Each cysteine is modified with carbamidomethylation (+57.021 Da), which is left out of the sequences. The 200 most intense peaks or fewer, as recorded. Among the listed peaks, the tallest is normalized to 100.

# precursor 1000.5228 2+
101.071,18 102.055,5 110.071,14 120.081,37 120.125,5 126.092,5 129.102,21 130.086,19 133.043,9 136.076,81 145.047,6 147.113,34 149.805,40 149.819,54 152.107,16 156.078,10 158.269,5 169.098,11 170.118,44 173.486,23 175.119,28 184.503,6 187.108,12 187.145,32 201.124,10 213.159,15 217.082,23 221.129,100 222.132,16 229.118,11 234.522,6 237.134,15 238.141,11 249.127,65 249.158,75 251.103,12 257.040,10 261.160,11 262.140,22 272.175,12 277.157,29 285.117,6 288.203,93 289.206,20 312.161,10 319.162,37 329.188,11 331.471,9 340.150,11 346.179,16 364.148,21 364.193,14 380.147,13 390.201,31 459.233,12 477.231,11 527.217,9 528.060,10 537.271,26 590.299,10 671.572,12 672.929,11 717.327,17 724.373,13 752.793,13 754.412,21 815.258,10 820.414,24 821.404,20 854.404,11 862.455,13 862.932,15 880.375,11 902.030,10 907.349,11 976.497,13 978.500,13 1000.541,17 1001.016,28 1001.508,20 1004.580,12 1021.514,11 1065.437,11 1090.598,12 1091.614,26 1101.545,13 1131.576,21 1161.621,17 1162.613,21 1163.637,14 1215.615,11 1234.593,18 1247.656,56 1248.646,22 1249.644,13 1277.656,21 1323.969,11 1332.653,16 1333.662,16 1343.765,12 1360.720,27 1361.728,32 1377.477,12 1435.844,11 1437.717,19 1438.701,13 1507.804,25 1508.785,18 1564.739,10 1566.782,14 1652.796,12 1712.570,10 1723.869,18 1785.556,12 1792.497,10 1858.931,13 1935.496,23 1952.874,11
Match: LYSEFLGK[+86.0368]RPWFAGDK
Confidence in the match: 85%
Could also be: another sequence or form (prob. 15%)
Elemental formula: C96H138N22O25; Mass error: +5.3 ppm; Intensity explained: 31%; Cleavages seen: 12 of 15; Precursor neutral mass: 1999.031 Da
Explained peaks: 102.055 is immonium E; 120.081 is immonium F; 129.102 is y1-H2O; 130.086 is y1-NH3; 136.076 is immonium Y; 147.113 is y1; 249.158 is a2; 262.140 is y2; 277.157 is b2; 319.162 is y3; 346.179 is b3-H2O; 364.193 is b3; 380.147 is YSE internal; 390.201 is y4; 527.217 is YSEF internal; 537.271 is y5; 754.412 is y12^2; 820.414 is y7; 862.455 is y14^2; 976.497 is y8; 1162.613 is b9-H2O; 1247.656 is y10; 1360.720 is y11; 1361.728 is y11 iso1; 1507.804 is y12; 1723.869 is y14

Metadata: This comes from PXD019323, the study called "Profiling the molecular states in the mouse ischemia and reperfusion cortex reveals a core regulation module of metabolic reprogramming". The sample originates from Mus musculus. Proteins were digested with trypsin. Tandem mass spectra were obtained on Q Exactive Plus by means of HCD fragmentation.